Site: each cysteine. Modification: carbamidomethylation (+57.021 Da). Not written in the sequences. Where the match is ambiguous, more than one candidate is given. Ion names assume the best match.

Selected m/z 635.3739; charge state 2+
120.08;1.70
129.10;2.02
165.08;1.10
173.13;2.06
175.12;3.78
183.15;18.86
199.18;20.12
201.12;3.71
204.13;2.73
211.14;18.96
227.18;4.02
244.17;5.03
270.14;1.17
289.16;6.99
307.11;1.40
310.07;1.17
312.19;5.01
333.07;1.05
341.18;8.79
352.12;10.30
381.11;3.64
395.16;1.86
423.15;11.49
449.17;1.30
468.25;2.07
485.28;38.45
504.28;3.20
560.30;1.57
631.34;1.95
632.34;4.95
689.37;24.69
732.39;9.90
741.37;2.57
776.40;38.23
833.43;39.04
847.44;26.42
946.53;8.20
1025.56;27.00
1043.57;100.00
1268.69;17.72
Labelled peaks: 204.13 [y2 +GK]; 560.30 [y5 +EQV]; 631.34 [y6 +A]; 732.39 [y7 +T]; 833.43 [y8 +T]; 1043.57 [y10 +PL]; 227.18 [b2 +LI]; 129.10 [y1-H2O]; 1025.56 [y10-H2O]; 199.18 [a2]; 183.15 [internal-IP-CO]; 211.14 [internal-IP]; 312.19 [internal-PLT]
Peptide: LIPLTTAEQVGK, confident
Modified residues: none
Calculated mass: 1268.7340 Da
Precursor mass error: -0.6 ppm
Bond coverage: 6 of 11
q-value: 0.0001
Protein: Glucosamine-6-phosphate deaminase (nagB, P0A760)
Residues: 3-14
Taxon: Escherichia coli

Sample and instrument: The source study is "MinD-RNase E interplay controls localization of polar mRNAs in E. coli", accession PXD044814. Taxon: Escherichia coli. Sample details: strain: chi1488 (minicell-producing); material: minicells (cell poles); extract: anti-GFP pull-down of MS2-GFP-bound RNA, on-bead tryptic digest. Cleavage enzyme: trypsin. Mass spectrometer used: Q Exactive Plus. These are deconvoluted peaks, so an ion of higher charge, the precursor included, can appear at its 1+ m/z.